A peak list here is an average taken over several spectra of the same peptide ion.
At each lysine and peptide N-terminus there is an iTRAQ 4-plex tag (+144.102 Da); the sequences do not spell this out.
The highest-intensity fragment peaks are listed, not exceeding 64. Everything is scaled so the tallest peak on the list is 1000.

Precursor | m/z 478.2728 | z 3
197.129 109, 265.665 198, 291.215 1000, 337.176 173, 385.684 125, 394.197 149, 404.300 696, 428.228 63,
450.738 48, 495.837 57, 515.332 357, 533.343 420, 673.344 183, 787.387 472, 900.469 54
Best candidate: HYIDNIEIK
ID confidence: firm, 99%
Molecular formula: C60[13C]6H105N15[15N]2O18 | Matched intensity: 90% | Cleavages seen: 5 of 8 | Stretches of unproven order: H1-D4
Explained peaks: 291.22 is y1; 337.18 is b4^2; 385.68 is b5-NH3^2; 394.20 is b5^2; 404.30 is y2; 450.74 is b6^2; 515.33 is y3-H2O; 533.34 is y3; 673.34 is b4; 787.39 is b5; 900.47 is b6

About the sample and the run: The sample was obtained from Plasmodium falciparum. Which fragmentation method? HCD.